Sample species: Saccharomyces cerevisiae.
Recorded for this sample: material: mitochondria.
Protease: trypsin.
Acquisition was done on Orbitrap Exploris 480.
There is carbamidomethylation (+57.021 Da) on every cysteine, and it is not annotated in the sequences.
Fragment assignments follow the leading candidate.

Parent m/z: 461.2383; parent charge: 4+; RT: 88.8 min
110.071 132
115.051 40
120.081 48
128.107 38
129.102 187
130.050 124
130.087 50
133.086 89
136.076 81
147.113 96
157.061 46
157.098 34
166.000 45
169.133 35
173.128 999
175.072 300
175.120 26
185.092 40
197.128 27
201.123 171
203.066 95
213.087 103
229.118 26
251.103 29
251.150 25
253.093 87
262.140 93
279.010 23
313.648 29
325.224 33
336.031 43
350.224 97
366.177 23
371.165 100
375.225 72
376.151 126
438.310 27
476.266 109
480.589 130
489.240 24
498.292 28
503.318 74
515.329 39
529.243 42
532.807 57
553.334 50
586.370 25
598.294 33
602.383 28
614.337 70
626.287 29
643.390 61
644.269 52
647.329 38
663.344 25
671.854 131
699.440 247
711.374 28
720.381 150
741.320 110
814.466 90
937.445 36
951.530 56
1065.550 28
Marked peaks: 110.071 [immonium H] | 129.102 [y1-H2O] | 130.087 [y1-NH3] | 136.076 [immonium Y] | 147.113 [y1] | 157.098 [internal SP-CO] | 169.133 [internal PV-CO] | 173.128 [a2] | 175.072 [internal DS-CO] | 185.092 [internal SP] | 197.128 [internal PV] | 201.123 [b2] | 203.066 [internal DS] | 213.087 [internal PD] | 229.118 [internal LD] | 251.150 [internal LH] | 253.093 [internal HD] | 262.140 [y2] | 325.224 [internal PVK] | 350.224 [y6 2+] | 366.177 [internal LHD] | 375.225 [y3] | 376.151 [internal PDY] | 438.310 [internal PVKI] | 476.266 [y8 2+] | 480.589 [y12 3+] | 503.318 [y4] | 529.243 [internal DYLH] | 532.807 [y9 2+] | 553.334 [internal PVKID] | 602.383 [y5] | 614.337 [y10 2+] | 663.344 [y11-NH3 2+] | 671.854 [y11 2+] | 699.440 [y6] | 711.374 [y12-H2O 2+] | 720.381 [y12 2+] | 741.320 [internal PDYLHD] | 814.466 [y7] | 951.530 [y8]
Top candidate: SLDSPDYLHDPVKIDK (secure)
PTMs: none | Elemental formula: C82H128N20O28 | Calculated mass: 1840.9207 Da | Intensity explained: 80% | Cleavages seen: 13 of 15 | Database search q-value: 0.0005 | Protein: D-lactate dehydrogenase [cytochrome] 1, mitochondrial (DLD1, P32891) | Order not shown by the fragments: S1-L2, D3-S4